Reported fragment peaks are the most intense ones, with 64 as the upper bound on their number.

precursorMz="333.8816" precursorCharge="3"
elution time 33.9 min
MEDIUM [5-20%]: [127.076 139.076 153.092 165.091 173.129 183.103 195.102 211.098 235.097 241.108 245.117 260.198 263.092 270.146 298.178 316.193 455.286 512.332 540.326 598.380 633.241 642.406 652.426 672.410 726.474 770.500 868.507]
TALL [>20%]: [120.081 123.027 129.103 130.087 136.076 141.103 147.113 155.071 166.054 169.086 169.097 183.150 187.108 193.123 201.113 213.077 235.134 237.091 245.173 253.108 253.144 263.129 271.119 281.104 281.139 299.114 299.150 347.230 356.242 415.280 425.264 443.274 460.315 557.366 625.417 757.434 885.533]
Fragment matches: 147.11 is y1 +K; 260.20 is y2 +L; 347.23 is y3 +S; 460.32 is y4 +I; 557.37 is y5 +P; 356.24 is b3 +RAK; 443.27 is b4 +S; 540.33 is b5 +P; 129.10 is y1-H2O; 130.09 is y1-NH3; 425.26 is b4-H2O; 415.28 is a4; 512.33 is a5
Rank 1: RAKSPISLK
Assignment confidence: secure
PTMs: none | Formula: C44H82N14O12 | Theoretical neutral mass: 998.6237 Da | Bond coverage: 6 of 8 | From protein: Caspase recruitment domain-containing protein 11 (CARD11, Q9BXL7) | Location: 509-517 | Taxon: Homo sapiens | Measured neutral mass: 998.623 Da | Residues whose order the peaks leave open: R1-K3

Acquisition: Material from Homo sapiens was analysed. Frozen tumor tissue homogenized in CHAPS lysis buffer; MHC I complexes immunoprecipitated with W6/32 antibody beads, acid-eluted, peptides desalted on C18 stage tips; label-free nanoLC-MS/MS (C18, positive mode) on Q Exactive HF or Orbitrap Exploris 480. The sample: material: lung tumor tissue; clinical group: non-small cell lung carcinoma; extract: MHC class I immunoprecipitation (W6/32), eluted peptides. The analysis was done without digesting the sample with a protease.